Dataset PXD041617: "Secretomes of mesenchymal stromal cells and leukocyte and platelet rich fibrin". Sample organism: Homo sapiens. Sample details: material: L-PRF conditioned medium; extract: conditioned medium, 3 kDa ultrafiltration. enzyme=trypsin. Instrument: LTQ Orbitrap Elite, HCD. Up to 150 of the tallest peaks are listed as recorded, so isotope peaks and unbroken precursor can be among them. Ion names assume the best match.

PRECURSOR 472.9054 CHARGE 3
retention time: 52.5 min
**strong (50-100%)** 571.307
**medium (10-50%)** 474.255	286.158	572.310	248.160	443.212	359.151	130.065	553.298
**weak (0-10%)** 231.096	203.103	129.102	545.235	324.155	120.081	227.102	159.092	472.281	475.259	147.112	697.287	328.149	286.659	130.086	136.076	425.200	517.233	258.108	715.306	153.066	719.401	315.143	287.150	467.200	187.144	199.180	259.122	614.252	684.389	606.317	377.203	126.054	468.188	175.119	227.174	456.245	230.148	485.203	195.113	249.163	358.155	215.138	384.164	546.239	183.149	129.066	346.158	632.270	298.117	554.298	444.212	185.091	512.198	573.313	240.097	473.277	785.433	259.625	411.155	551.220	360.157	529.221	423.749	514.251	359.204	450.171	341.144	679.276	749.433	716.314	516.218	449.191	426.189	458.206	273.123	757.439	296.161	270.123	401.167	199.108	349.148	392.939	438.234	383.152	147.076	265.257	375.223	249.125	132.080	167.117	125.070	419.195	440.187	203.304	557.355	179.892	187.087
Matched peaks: y1+ +K at 147.112; y2+ +T at 248.160; y3+ +E at 377.203; y5+ +PP at 571.307; y5++ at 286.158; y6+ +L at 684.389; y7+ +T at 785.433; b2+ +TE at 231.096; b3+ +Q at 359.151; b4+ +W at 545.235; b5+ +S at 632.270; y1-H2O+ at 129.102; y1-NH3+ at 130.086; y2-H2O+ at 230.148; y4-H2O+ at 456.245; y5-H2O+ at 553.298; b3-H2O+ at 341.144; b5-H2O+ at 614.252; b6-H2O+ at 715.306; a2+ at 203.103; int. PP-CO at 167.117; int. TL-CO at 187.144; int. PP at 195.113; int. PE-CO at 199.108; int. TL at 215.138; int. PE at 227.102; int. EQ-H2O at 240.097; int. EQ at 258.108; int. QW-CO at 287.150; int. QW at 315.143; int. PPE at 324.155; int. PET at 328.149; int. PPET at 425.200; imm. W at 159.092; y2+ iso1 at 249.163; y5++ iso1 at 286.659; b3+ iso1 at 360.157; b4+ iso1 at 546.239; y5-H2O+ iso1 at 554.298; y5+ iso1 at 572.310; y5+ iso2 at 573.313; b6-H2O+ iso1 at 716.314
Peptide: TEQWSTLPPETK
Match probability: 0.99
Modifications: none | Molecular formula: C63H97N15O22 | Theoretical neutral mass: 1415.6933 Da | Mass error: +0.8 ppm | Share of listed intensity explained: 62% | Bonds covered: 9 of 11 | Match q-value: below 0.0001 | Neutral mass: 1415.694 Da | Order taken from the database: T1-E2